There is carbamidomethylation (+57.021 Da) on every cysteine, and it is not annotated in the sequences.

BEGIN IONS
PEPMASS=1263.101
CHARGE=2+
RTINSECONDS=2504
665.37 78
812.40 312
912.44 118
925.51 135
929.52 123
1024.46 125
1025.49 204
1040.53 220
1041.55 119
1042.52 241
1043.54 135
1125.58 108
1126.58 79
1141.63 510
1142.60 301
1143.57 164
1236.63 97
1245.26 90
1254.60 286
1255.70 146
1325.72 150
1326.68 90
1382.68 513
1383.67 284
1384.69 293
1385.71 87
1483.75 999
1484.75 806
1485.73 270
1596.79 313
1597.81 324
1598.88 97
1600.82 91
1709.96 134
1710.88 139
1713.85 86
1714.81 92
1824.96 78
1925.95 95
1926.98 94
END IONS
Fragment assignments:
- y5, 665.37
- y6 +F, 812.40
- y7 +I, 925.51
- y8 +D, 1040.53
- y9 +T, 1141.63
- y11 +AL, 1325.72
- y12 +G, 1382.68
- y13 +T, 1483.75
- y14 +I, 1596.79
- y15 +L, 1709.96
- y16 +D, 1824.96
- y17 +T, 1925.95
- b9, 929.52
- b10 +I, 1042.52
- b14, 1384.69
- b16 +TD, 1600.82
- b17 +I, 1713.85
- y10-18, 1236.63
- b9-17, 912.44
- b10-18, 1024.46
- b10-17, 1025.49
- b11-18, 1125.58
- y8 iso1, 1041.55
- b10 iso1, 1043.54
- y9 iso1, 1142.60
- y11 iso1, 1326.68
- y12 iso1, 1383.67
- b14 iso1, 1385.71
- y13 iso1, 1484.75
- y14 iso1, 1597.81
- y15 iso1, 1710.88
- b17 iso1, 1714.81
- y17 iso1, 1926.98
Top candidate: IENAGDTDLITGALTDIFEMEEK
Confidence: 0.99
Formula: C108H173N25O42S; Bond coverage: 12 of 22; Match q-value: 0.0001; Protein match: DNA-directed RNA polymerase subunit beta' (rpoC, A0ABT5US91)

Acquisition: Organism: Eubacterium limosum. Enzymatic digestion was performed using trypsin. The experiment used Orbitrap Fusion as its mass spectrometer. Low-resolution MS/MS; allow 0.5 m/z on fragment masses.